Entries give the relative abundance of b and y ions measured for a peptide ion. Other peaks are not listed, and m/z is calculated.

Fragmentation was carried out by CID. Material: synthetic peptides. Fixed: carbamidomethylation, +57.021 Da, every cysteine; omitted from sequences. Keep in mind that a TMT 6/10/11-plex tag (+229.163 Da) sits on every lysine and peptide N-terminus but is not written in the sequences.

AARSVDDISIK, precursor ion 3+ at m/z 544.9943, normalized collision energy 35
[
(264.676,3) b3²⁺
(301.207,1) b1
(308.192,3) b4²⁺
(357.727,2) b5²⁺
(372.244,1) b2
(376.276,15) y1
(415.240,59) b6²⁺
(472.754,100) b7²⁺
(489.360,9) y2
(529.296,8) b8²⁺
(572.812,7) b9²⁺
(576.392,19) y3
(615.378,2) b4
(629.354,2) b10²⁺
(666.888,1) y10²⁺
(689.476,48) y4
(804.503,22) y5
(829.473,1) b6
(944.500,2) b7
]

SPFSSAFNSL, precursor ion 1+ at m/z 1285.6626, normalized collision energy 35
[
(561.323,14) b3
(638.314,1) y6
(648.355,15) b4
(725.346,4) y7
(735.387,25) b5
(806.425,44) b6
(872.415,2) y8
(953.493,47) b7
(969.468,100) y9
(1067.536,63) b8
(1154.568,58) b9
]

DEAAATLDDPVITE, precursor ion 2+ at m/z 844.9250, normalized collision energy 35
[
(249.108,8) y2
(345.197,5) b1
(362.192,16) y3
(474.240,3) b2
(545.277,16) b3
(558.313,42) y5
(616.314,26) b4
(673.340,24) y6
(687.351,63) b5
(788.399,84) b6
(901.451,76) y8
(1002.499,29) y9
(1016.510,45) b8
(1073.536,16) y10
(1131.537,100) b9
(1144.573,8) y11
(1327.658,45) b11
(1440.742,37) b12
]

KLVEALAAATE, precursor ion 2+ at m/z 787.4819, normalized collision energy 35
[
(249.108,2) y2
(500.334,11) b5²⁺
(556.876,32) b6²⁺
(587.428,2) b1
(592.394,74) b7²⁺
(627.913,100) b8²⁺
(663.431,90) b9²⁺
(700.512,2) b2
(713.955,44) b10²⁺
(799.581,2) b3
(928.623,5) b4
(999.660,4) b5
(1112.744,6) b6
(1183.781,8) b7
(1254.819,6) b8
(1325.856,3) b9
]